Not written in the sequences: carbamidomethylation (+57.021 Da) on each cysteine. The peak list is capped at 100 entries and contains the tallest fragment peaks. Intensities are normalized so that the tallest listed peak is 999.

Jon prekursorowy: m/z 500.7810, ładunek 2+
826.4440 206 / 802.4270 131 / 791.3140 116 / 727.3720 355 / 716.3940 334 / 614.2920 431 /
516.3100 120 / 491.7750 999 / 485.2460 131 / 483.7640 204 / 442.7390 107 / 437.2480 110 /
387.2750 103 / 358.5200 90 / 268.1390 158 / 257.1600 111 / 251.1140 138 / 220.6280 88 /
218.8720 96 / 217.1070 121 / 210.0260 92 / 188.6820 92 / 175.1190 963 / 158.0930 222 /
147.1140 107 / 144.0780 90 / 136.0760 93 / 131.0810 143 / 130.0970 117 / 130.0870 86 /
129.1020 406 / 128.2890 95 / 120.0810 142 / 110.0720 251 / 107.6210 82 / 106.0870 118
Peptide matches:
  QRAEEIVR (confidence 98%)
Modifications: none
Elemental formula: C41H73N15O14
Monoisotopic mass: 999.5461 Da
Intensity explained: 57%
Bonds covered: 5 of 7
From protein: BON domain protein (C7S16_3839, A0AAW9D5Z2)
Taxon: Burkholderia thailandensis
Neutral mass: 999.547 Da
Order taken from the database: Q1-R2, A3-E4
Explained peaks: 158.0930 [y1-NH3]; 175.1190 [y1]; 257.1600 [y2-NH3]; 268.1390 [b2-NH3]; 387.2750 [y3]; 485.2460 [b4]; 491.7750 [precursor-H2O^2+]; 516.3100 [y4]; 614.2920 [b5]; 716.3940 [y6]; 727.3720 [b6]; 826.4440 [b7]

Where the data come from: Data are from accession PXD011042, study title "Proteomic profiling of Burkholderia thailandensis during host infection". The study covers Homo sapiens and Burkholderia thailandensis. Enzyme used for proteolysis: trypsin. Mass spectrometer used: Q Exactive.